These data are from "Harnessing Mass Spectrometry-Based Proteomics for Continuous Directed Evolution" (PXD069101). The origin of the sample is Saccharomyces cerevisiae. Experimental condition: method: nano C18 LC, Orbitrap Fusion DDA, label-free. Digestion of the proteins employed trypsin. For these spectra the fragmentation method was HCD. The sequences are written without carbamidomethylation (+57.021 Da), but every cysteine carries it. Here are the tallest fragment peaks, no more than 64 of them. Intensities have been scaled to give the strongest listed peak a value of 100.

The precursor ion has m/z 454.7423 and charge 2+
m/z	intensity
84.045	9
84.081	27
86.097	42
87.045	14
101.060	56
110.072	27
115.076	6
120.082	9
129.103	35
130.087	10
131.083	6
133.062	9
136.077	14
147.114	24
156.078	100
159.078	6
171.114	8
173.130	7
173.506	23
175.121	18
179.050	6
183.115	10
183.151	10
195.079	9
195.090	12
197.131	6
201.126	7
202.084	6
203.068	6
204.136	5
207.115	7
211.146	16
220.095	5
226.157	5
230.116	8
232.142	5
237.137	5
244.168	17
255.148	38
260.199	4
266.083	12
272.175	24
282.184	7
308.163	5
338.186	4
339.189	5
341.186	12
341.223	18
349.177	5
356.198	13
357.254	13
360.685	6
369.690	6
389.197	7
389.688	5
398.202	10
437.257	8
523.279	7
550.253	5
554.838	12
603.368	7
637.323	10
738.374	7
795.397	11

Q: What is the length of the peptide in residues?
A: It contains 8 residues.

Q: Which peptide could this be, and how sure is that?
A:
* LGTNNHPR, secure, 99%

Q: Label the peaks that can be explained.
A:
86.097 immonium L/I
110.072 immonium H
171.114 b2
175.121 y1
244.168 a3
255.148 y2-NH3
272.175 y2
360.685 y6-H2O(2+)
369.690 y6(2+)
389.197 y7-H2O(2+)
389.688 y7-NH3(2+)
398.202 y7(2+)
523.279 y4
637.323 y5
738.374 y6
795.397 y7

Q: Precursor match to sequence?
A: Computed m/z 454.7385, giving +8.4 ppm error.